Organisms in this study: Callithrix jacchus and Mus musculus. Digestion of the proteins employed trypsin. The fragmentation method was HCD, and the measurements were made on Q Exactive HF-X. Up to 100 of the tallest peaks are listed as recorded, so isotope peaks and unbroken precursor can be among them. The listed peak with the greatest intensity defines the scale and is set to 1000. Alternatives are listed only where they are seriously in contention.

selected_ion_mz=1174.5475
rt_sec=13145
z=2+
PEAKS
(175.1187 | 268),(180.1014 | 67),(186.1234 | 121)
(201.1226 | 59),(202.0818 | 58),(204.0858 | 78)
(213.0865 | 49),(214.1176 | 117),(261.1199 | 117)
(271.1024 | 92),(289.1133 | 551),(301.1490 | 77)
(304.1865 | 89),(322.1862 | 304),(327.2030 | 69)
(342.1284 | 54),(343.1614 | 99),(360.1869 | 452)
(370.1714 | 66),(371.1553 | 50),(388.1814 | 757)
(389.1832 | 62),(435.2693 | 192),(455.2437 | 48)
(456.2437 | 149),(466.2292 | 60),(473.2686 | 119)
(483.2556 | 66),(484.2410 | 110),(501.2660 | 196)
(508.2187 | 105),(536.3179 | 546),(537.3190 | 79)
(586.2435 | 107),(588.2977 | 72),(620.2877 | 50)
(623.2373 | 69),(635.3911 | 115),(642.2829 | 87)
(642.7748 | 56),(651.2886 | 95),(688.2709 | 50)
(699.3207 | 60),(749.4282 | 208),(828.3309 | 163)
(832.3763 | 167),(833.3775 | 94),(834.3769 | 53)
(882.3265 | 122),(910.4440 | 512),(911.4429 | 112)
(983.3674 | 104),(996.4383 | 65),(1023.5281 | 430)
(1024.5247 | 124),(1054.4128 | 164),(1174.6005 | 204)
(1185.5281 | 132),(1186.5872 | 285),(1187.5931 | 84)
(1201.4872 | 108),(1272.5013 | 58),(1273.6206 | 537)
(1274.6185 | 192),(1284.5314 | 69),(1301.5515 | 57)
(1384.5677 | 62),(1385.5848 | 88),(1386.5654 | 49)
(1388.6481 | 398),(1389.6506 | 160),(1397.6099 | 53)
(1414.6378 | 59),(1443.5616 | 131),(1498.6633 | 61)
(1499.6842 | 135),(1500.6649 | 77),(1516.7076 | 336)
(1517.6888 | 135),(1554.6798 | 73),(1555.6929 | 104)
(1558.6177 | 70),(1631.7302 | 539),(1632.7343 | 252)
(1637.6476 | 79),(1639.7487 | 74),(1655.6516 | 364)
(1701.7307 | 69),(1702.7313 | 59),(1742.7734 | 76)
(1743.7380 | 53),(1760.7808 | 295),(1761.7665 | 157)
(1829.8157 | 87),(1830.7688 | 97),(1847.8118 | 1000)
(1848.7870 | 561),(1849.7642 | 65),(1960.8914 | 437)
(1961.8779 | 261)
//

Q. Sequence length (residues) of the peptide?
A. 20 residues.

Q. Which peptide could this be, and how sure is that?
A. {"SSNVLSEDQDSYLC(cm)NVTLFR": "fairly high, 90%"}

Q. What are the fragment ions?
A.
- y(1), 175.12
- internal-NV-CO, 186.12
- internal-LS, 201.12
- internal-SN, 202.08
- internal-NV, 214.12
- a(3), 261.12
- b(3)-H2O, 271.10
- b(3), 289.11
- internal-SNV, 301.15
- y(2), 322.19
- internal-NVL, 327.20
- a(4), 360.19
- b(4)-H2O, 370.17
- b(4)-NH3, 371.16
- b(4), 388.18
- b(4)+i, 389.18
- y(3), 435.27
- a(5), 473.27
- b(5)-H2O, 483.26
- b(5)-NH3, 484.24
- b(5), 501.27
- y(4), 536.32
- y(4)+i, 537.32
- b(6), 588.30
- y(5), 635.39
- y(6), 749.43
- y(7), 910.44
- y(7)+i, 911.44
- y(8), 1023.53
- y(8)+i, 1024.52
- y(9), 1186.59
- y(9)+i, 1187.59
- y(10), 1273.62
- y(10)+i, 1274.62
- y(11), 1388.65
- y(11)+i, 1389.65
- y(12)-NH3, 1499.68
- y(12), 1516.71
- y(13), 1631.73
- y(13)+i, 1632.73
- y(14)-H2O, 1742.77
- y(14)-NH3, 1743.74
- y(14), 1760.78
- y(15)-NH3, 1830.77
- y(15), 1847.81
- y(16), 1960.89

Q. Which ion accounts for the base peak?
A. The ion at m/z 1847.8118 is y(15), corresponding to the last 15 residues (SEDQDSYLCNVTLFR), charge 1+.

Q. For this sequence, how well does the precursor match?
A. The computed m/z is 1174.5392; the error is therefore +7.1 ppm.

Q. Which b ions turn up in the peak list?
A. b3, b4, b5 and b6.

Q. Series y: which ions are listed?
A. y1, y2, y3, y4, y5, y6, y7, y8, y9, y10, y11, y12, y13, y14, y15 and y16.